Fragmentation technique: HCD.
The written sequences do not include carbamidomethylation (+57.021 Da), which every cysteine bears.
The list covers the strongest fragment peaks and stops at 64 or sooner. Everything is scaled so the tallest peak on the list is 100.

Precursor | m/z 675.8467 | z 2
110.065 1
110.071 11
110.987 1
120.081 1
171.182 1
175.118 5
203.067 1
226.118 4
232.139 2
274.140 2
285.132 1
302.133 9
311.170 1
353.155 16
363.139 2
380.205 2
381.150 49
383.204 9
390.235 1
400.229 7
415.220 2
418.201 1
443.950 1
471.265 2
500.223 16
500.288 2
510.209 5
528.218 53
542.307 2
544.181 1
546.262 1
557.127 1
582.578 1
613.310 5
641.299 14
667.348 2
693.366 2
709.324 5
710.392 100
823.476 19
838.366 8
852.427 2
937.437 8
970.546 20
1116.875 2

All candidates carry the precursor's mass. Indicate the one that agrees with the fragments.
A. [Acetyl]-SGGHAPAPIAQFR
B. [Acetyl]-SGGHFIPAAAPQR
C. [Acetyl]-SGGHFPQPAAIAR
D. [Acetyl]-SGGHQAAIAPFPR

B ([Acetyl]-SGGHFIPAAAPQR). A count of matched b and y ions gives 3 for A, 10 for B, 5 for C and 4 for D.

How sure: 99%
Peak identities:
175.12 y_1
400.23 y_3
471.27 y_4
542.31 y_5
710.39 y_7
823.48 y_8
970.55 y_9
381.15 b_4
528.22 b_5
641.30 b_6
383.20 y_3-NH3
693.37 y_7-NH3
363.14 b_4-H2O
510.21 b_5-H2O
353.16 a_4
500.22 a_5
613.31 a_6
226.12 internal-PQ
285.13 internal-HF
311.17 internal-PAAA
110.07 Imm-H
120.08 Imm-F